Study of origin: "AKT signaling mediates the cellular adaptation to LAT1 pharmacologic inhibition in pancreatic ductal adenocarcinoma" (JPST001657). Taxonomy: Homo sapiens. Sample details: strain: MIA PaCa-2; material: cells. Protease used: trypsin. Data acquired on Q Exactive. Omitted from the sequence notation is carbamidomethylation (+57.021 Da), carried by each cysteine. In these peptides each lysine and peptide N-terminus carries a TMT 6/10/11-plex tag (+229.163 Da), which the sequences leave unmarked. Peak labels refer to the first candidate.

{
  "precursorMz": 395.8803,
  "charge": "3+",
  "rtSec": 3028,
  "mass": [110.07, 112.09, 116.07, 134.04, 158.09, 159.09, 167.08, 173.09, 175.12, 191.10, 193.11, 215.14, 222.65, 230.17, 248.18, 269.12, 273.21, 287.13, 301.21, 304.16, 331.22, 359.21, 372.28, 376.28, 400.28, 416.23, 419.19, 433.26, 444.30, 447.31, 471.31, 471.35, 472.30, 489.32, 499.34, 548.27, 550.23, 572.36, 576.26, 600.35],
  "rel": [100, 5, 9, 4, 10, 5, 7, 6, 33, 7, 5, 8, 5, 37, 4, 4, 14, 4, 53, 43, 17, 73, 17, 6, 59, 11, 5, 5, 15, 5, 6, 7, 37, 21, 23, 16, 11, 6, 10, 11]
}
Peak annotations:
ion	m/z
imm(H)	110.07
b2	400.28
b1	301.21
y2	304.16
tag ion	230.17
y1	175.12
b3	499.34
a2	372.28
a1	273.21
y4	550.23
y1-NH3	158.09
a3	471.35
y3	419.19
imm(R-NH3)	112.09
y2-NH3	287.13
Proposed peptides:
* AVVHMDER - 0.99
Formula: C47[13C]4H85N14[15N]O15S | Mass error: +1.3 ppm | Intensity explained: 58% | Bond coverage: 7 of 7 | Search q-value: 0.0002 | From protein: ATP-dependent DNA/RNA helicase DHX36 (DHX36, Q9H2U1) | Protein positions: 83-90 | Residues the ladder does not order: none